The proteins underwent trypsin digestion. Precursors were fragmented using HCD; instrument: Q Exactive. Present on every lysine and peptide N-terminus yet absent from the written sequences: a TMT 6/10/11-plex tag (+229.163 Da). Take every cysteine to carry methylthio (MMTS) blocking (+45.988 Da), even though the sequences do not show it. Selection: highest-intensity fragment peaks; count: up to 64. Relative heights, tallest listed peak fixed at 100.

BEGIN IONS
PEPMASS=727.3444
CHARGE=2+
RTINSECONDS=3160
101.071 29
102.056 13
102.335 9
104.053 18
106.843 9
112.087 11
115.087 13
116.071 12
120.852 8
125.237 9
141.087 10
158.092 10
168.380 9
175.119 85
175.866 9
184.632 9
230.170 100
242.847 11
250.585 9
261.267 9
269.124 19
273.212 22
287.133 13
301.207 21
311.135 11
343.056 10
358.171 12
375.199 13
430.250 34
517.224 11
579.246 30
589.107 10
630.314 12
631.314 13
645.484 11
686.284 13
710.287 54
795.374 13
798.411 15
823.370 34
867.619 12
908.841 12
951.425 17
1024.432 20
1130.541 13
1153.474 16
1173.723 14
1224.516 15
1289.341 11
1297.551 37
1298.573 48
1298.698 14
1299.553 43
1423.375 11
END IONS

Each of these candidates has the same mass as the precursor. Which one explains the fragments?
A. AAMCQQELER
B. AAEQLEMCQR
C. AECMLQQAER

AECMLQQAER, candidate C.

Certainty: 99%
Fragment ions:
y1	175.119
y3	375.199
y5	631.314
y8	1024.432
y9	1153.474
b1	301.207
b2	430.250
b3	579.246
b4	710.287
b5	823.370
b6	951.425
y1-NH3	158.092
y2-NH3	287.133
y3-NH3	358.171
a1	273.212
a5	795.374
Q immonium	101.071
E immonium	102.056
M immonium	104.053
R-NH3 immonium	112.087
intact tag	230.170